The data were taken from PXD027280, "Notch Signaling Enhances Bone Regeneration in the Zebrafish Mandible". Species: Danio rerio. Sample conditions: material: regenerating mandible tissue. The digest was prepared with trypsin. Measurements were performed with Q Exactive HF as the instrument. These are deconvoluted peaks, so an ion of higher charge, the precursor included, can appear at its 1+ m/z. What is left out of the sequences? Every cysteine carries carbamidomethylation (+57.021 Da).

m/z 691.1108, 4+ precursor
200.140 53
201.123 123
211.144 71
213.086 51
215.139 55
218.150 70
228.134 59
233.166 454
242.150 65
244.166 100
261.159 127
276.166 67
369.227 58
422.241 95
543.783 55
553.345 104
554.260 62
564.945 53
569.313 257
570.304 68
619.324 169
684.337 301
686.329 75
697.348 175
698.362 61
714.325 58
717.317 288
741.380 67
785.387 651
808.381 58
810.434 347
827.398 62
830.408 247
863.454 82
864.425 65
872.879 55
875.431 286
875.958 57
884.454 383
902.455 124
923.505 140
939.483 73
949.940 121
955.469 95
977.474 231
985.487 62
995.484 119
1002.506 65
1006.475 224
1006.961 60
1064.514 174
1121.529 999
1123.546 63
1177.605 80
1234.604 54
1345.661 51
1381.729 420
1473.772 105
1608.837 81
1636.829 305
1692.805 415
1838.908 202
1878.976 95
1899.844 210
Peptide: DLKPENLLIDHQGYIQVTDFGFAK, probability 80% or DLKPENLLIDQHGYIQVTDFGFAK, probability 10%
Neutral mass: 2760.414 Da
Annotated peaks (top candidate):
* 200.140 = y2-H2O
* 201.123 = a2
* 218.150 = y2
* 422.241 = y4
* 569.313 = y5
* 684.337 = y6
* 697.348 = b6
* 785.387 = y7
* 810.434 = b7
* 884.454 = y8
* 923.505 = b8
* 939.483 = b16++
* 995.484 = y9-NH3
* 1345.661 = y12
* 1473.772 = b13
* 1608.837 = a14
* 1636.829 = b14
* 1838.908 = y16